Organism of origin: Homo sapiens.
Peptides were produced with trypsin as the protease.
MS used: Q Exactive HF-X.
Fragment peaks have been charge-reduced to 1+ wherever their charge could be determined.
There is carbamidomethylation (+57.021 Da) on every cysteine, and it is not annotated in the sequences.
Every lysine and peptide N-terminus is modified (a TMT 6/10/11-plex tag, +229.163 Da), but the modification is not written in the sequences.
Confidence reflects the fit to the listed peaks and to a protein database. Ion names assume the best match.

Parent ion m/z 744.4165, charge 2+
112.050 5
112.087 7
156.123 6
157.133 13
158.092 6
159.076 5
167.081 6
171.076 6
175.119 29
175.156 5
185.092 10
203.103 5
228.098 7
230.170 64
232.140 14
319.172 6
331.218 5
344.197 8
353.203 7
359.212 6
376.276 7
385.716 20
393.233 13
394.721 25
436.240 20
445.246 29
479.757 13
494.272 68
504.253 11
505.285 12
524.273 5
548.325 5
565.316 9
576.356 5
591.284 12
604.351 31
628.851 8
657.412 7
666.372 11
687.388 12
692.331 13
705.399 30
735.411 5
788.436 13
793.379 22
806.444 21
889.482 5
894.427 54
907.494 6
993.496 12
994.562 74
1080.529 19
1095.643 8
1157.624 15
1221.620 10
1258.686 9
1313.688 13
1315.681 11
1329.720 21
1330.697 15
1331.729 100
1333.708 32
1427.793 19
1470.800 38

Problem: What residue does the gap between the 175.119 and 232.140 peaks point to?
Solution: The gap comes to 57.021. The residue that fits is glycine (G), residue mass 57.021.

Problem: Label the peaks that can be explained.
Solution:
immonium R-NH3 112.09
y1-NH3 158.09
y1 175.12
cleaved tag 230.17
y2 232.14
a1 331.22
b1 359.21
y4 494.27
y7++ 565.32
y5-H2O 591.28
b6++ 628.85
p-H2O++ 735.41
b4 994.56
b5 1157.62

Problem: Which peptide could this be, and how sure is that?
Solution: EKYDYVGR
Match probability: 0.95

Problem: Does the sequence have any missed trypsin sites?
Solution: Uncut after K2; total 1.